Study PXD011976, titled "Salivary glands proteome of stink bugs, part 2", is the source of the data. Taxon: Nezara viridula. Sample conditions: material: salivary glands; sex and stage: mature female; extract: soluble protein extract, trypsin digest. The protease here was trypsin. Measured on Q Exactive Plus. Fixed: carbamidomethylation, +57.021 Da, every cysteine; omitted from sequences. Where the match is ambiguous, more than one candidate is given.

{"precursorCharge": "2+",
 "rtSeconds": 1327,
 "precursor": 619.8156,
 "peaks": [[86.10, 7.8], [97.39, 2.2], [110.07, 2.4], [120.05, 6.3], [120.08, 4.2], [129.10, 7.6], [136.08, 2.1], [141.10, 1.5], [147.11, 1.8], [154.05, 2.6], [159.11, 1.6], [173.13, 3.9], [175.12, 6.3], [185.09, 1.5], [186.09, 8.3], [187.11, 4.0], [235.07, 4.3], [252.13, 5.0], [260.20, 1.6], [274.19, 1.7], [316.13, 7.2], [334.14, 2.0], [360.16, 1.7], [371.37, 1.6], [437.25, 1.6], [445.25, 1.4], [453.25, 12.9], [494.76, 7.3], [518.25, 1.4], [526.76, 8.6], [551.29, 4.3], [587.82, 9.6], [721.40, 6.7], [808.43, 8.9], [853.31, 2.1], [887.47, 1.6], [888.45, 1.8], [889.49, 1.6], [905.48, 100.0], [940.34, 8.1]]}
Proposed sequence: VSM[+15.9949]PSGINYVR
Est. probability: 99%
PTMs: oxidation on M3
Calculated mass: 1237.6125 Da
Explained intensity: 73%
Cleavages seen: 8 of 10
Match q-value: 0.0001
Order taken from the database: V1-S2, G6-I7
Annotation: 86.10: imm(L/I); 136.08: imm(Y); 159.11: a2; 175.12: y1; 185.09: int PS; 187.11: b2; 235.07: int SM[+15.9949]; 274.19: y2; 316.13: b3-H2O; 334.14: b3; 437.25: y3; 453.25: y8 2+; 494.76: y9-CH4SO 2+; 518.25: y9-NH3 2+; 526.76: y9 2+; 551.29: y4; 721.40: y6; 808.43: y7; 887.47: y8-H2O; 888.45: y8-NH3; 905.48: y8